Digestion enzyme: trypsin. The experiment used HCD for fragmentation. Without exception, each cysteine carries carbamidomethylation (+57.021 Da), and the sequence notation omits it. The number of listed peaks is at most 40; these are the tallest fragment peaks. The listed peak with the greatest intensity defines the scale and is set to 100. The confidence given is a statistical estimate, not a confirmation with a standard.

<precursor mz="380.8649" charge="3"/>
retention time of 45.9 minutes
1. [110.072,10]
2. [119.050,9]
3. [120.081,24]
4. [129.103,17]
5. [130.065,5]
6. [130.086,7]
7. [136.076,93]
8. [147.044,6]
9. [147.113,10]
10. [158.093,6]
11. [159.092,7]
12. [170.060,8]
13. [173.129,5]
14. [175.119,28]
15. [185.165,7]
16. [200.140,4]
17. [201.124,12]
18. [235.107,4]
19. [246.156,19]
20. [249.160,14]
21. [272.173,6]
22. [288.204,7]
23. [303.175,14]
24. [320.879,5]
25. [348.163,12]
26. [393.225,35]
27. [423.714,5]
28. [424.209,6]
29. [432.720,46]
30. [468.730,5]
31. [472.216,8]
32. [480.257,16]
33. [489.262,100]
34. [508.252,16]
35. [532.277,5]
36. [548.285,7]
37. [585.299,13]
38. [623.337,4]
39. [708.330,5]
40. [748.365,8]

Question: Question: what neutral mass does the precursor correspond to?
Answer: Multiplying (m/z − 1.00728) by 3 gives a neutral mass of 1139.573 Da.

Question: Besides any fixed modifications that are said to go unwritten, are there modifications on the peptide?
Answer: Modifications to report: none.

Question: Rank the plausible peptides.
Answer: YLREADFAR
Confidence in the match: 99%

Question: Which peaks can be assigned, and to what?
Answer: 120.081 is Imm-F, 136.076 is Imm-Y, 158.093 is y1-NH3, 175.119 is y1, 246.156 is y2, 249.160 is a2, 393.225 is y3, 423.714 is y7-H2O^2+, 424.209 is y7-NH3^2+, 432.720 is y7^2+, 472.216 is READ internal, 480.257 is y8-H2O^2+, 489.262 is y8^2+, 508.252 is y4, 708.330 is y6, 748.365 is b6

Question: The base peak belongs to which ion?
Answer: m/z: 489.262 | Ion: y8^2+ | Description: the last 8 residues (LREADFAR), charge 2+